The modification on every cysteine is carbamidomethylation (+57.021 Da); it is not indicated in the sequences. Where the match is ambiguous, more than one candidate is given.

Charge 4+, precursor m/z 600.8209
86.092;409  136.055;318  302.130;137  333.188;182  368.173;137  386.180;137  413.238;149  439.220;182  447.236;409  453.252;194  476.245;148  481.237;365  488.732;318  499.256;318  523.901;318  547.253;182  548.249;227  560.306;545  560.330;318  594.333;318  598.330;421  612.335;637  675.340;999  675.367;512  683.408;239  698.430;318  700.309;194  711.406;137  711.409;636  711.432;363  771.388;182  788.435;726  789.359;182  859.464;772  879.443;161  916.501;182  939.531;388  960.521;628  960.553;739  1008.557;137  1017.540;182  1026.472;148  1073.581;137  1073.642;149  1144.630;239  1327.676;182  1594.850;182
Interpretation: LPSGGSIVIDSTEALTAIDINSAR [very strong]
PTMs: none
Theoretical neutral mass: 2399.2544 Da
Precursor error: +0.0 ppm
Backbone bonds with an ion: 13 of 23
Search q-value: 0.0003
Protein match: Ribonuclease E (rne, P21513)
Neutral mass: 2399.254 Da
Residues whose order the peaks leave open: L1-S6, I9-D10, S11-E13, S22-R24
Matched peaks:
675.340	y6
859.464	y8
788.435	y7
612.335	b7
960.521	y9
560.306	y5
447.236	y4
939.531	b10
481.237	b6-H2O
499.256	b6
594.333	b7-H2O
683.408	a8
1144.630	y11
333.188	y3
771.388	y7-NH3
1327.676	b14
1594.850	b17-H2O
413.238	internal-AIDI
711.406	b8
1073.581	y10

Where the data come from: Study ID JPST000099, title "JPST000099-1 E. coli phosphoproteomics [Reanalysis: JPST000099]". The sample was taken from Escherichia coli. Sample details: extract: phosphopeptide enrichment. The protease used was trypsin. Data acquired on TripleTOF 5600.